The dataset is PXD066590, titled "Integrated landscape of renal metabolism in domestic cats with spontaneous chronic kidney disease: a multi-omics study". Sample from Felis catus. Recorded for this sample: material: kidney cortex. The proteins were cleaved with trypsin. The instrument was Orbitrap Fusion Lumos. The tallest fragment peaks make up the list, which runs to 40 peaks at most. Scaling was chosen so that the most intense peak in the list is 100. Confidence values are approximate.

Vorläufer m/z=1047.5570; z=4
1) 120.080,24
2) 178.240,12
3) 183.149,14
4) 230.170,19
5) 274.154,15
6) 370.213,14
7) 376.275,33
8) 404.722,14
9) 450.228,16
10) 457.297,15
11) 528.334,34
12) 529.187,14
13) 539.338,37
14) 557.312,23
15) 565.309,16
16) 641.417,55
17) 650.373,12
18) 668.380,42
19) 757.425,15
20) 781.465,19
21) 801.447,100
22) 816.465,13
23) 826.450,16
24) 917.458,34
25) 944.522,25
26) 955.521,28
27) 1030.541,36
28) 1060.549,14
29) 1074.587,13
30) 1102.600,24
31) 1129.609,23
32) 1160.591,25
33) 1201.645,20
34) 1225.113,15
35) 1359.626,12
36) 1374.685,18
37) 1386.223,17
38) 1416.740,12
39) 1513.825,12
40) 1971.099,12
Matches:
- [TMT6plex]-LNAIC[Carbamidomethyl]PGFVNTPILESIEK[TMT6plex]EENMGQYIEYK[TMT6plex], very strong
Modified residues: a TMT 6/10/11-plex tag on the N-terminus, carbamidomethylation on C5, a TMT 6/10/11-plex tag on K19 and a TMT 6/10/11-plex tag on K30 | Molecular formula: C180[13C]12H303N40[15N]3O56S2 | Calculated monoisotopic mass: 4186.1939 Da | Precursor mass error: +1.2 ppm | Protein match: 15-hydroxyprostaglandin dehydrogenase [NAD(+)] (HIBADH, A0ABI7WT88) | Measured neutral mass: 4186.199 Da | Residues the ladder does not order: L1-N2, P6-G7, N10-T11, P12-E21, N22-M23, G24-Q25
Peak assignments:
immonium F 120.080
cleaved tag 230.170
y1+ 376.275
b2+ 457.297
b3+ 528.334
y2+ 539.338
y7++ 565.309
b4+ 641.417
y3-H2O+ 650.373
y3+ 668.380
y4+ 781.465
b5+ 801.447
y5+ 944.522
b7+ 955.521
b8+ 1102.600
y7+ 1129.609
b9+ 1201.645
y9+ 1374.685
y19++ 1386.223
b11+ 1416.740
Probable second peptide in the scan: [TMT6plex]-TPEVTC[Carbamidomethyl]LVVDLGPDDSNVQITWFVDNTEMHTAK[TMT6plex] [z=4] - b3+ 557.312, b5+ 757.425, b6+ 917.458, b7+ 1030.541, y8+ 1160.591